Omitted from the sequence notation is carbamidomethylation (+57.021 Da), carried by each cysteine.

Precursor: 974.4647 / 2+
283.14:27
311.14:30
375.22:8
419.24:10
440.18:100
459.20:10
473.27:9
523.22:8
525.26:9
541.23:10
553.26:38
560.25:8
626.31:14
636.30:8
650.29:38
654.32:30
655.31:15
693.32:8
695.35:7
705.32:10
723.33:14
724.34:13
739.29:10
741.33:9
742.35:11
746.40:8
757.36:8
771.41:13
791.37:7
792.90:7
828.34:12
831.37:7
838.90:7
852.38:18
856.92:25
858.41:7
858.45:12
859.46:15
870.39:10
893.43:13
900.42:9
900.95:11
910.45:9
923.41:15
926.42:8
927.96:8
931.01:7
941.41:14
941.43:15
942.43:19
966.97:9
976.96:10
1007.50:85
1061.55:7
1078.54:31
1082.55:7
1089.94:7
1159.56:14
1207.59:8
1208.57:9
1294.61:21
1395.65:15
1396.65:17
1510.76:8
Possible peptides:
1) YFEITSEAPFLHYLSM [99%]
Modifications: none
Formula: C93H130N18O26S
Explained intensity: 56%
Protein match: Coronin-1A (CORO1A, P31146)
Taxon: Homo sapiens
Peptide ends: one end was not made by the enzyme
Peak identities:
a2	283.14
b2	311.14
b3	440.18
b4	553.26
a5	626.31
b5-H2O	636.30
y5	650.29
b5	654.32
b6-H2O	723.33
internal PFLHYL	771.41
b7-H2O	852.38
b7	870.39
y7	910.45
b8-H2O	923.41
b8	941.43
y8	1007.50
y9	1078.54
y10	1207.59
y11	1294.61
y12	1395.65
y12 isotope	1396.65

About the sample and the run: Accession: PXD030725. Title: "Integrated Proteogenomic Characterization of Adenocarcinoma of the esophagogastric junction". The biological material was derived from Homo sapiens. Tissue ground under liquid nitrogen, lysed, TCA precipitated, trypsin digested; phosphopeptides enriched by IMAC; nanoElute reversed-phase gradient, timsTOF Pro in PASEF mode. Experimental condition: material: esophagogastric junction tissue. For digestion, trypsin was used.